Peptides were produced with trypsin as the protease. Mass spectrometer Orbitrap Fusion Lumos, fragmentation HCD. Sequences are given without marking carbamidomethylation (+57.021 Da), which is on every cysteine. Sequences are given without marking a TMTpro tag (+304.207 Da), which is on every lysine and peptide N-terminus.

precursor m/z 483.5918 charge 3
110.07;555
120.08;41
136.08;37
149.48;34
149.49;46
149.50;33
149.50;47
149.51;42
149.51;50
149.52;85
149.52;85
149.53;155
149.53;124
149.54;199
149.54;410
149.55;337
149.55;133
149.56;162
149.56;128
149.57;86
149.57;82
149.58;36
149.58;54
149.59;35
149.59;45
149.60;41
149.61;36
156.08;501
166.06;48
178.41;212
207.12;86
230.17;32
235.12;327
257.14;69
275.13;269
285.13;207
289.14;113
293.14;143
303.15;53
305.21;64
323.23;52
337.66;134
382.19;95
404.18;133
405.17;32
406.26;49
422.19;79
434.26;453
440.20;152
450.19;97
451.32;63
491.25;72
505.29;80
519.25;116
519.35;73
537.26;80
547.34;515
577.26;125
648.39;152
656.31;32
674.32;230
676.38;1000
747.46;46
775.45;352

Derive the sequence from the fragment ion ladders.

Precursor neutral mass is 1447.754 Da (m/z 483.5918, charge state 3+).

y series from the C-terminal end, starting value H2O + H+ (19.018):
y1 156.08: +137.06 = H
y2 293.14: +137.06 = H
y3 440.20: +147.06 = F
y4 577.26: +137.06 = H
y5 674.32: +97.06 = P
Gap between the last y ion and the whole peptide (MH+): 774.44 = unidentified residues

Here is the b series, read from the N-terminus and starting from a proton (1.007):
b1 434.26: +433.25 = E with the terminal +304.21
b2 547.34: +113.08 = L/I
b3 676.38: +129.04 = E
b4 775.45: +99.07 = V

The peptide in the match is ELEVPHFHH, at 1447.753 Da by calculation. The mass differences alone cannot distinguish L from I.

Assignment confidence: secure, 99%
Assignments: imm. H at 110.07, imm. F at 120.08, y1 at 156.08, PH-CO internal at 207.12, PH internal at 235.12, HF-CO internal at 257.14, y2-H2O at 275.13, HF internal at 285.13, y4++ at 289.14, y2 at 293.14, cleaved tag at 305.21, y5++ at 337.66, PHF internal at 382.19, a1 at 406.26, y3-H2O at 422.19, b1 at 434.26, y3 at 440.20, b6++ at 505.29, PHFH internal at 519.25, a2 at 519.35, b2 at 547.34, y4 at 577.26, a3 at 648.39, y5 at 674.32, b3 at 676.38, a4 at 747.46, b4 at 775.45